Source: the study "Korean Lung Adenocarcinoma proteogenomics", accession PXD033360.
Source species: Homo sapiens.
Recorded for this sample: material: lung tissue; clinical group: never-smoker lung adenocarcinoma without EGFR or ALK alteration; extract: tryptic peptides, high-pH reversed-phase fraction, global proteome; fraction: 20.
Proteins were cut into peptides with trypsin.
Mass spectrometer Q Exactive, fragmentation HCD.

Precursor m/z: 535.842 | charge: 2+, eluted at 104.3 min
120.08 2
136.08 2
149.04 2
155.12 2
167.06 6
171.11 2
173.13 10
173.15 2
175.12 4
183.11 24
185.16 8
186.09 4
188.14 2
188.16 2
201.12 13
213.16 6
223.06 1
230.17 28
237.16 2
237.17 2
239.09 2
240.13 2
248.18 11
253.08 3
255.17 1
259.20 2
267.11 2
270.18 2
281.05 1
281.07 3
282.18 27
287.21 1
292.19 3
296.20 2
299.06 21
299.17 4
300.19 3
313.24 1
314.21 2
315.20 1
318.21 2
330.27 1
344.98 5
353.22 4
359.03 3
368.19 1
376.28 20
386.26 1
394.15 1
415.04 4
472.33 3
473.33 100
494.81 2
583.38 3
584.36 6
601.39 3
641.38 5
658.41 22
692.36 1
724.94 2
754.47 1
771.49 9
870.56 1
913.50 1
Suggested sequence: VTVLGQPK(tmt) - very strong, 99%
Modified residues: a TMT 6/10/11-plex tag on K8; Molecular formula: C46[13C]4H88N11[15N]O13; Calculated monoisotopic mass: 1069.6698 Da; Matched intensity: 73%; Bond coverage: 6 of 7; Measured neutral mass: 1069.669 Da
Peaks accounted for:
473.33	y2
230.17	intact tag
282.18	b3-H2O
183.11	b2-H2O
658.41	y4
376.28	y1
201.12	b2
173.13	a2
771.49	y5
185.16	internal-VL-CO
584.36	y3-NH3
213.16	internal-VL
641.38	y4-NH3
299.17	internal-LGQ
186.09	internal-GQ
300.19	b3
601.39	y3
583.38	y3-H2O
171.11	internal-LG
270.18	internal-VLG
296.20	internal-TVL-H2O
314.21	internal-TVL
870.56	y6
754.47	y5-NH3